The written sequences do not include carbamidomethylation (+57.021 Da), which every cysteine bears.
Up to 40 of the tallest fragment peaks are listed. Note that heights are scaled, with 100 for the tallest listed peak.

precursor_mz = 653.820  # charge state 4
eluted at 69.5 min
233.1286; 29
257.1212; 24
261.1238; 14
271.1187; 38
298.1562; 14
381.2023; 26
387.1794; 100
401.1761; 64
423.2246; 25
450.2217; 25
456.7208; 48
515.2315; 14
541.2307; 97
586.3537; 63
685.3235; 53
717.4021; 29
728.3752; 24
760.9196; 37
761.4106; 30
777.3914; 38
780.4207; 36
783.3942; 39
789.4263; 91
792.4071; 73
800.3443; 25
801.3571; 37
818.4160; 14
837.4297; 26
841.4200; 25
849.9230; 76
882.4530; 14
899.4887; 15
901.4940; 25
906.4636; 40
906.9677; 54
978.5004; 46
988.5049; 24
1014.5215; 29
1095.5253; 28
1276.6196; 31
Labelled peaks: int(PY-CO) (233.1286); int(PY) (261.1238); b4²⁺ (271.1187); b3 (381.2023); b6²⁺ (401.1761); y3 (423.2246); b8²⁺ (515.2315); b4 (541.2307); y5 (685.3235); y13-H2O²⁺ (783.3942); y13²⁺ (792.4071); y6 (800.3443); b6 (801.3571); b14-H2O²⁺ (841.4200); y14²⁺ (849.9230); y15²⁺ (906.4636); b15²⁺ (906.9677); b18²⁺ (1095.5253)
Leading candidate: SRHCPYLDTINRSVLDFDFEK [fairly high]
Molecular formula: C115H174N32O36S | From protein: Ubiquitin carboxyl-terminal hydrolase 39 (USP39, Q53GS9) | Location: 102-122 | Species: Homo sapiens | Measured neutral mass: 2611.251 Da | Order not shown by the fragments: S1-H3, P5-Y6, T9-L15, F17-D18, F19-K21

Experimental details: This one is from Homo sapiens. Sample details: strain: U2OS; treatment: untreated; time: 0 h; extract: His10-SUMO-2 conjugate purification (denaturing). Protease: trypsin. Tandem mass spectra were obtained by HCD.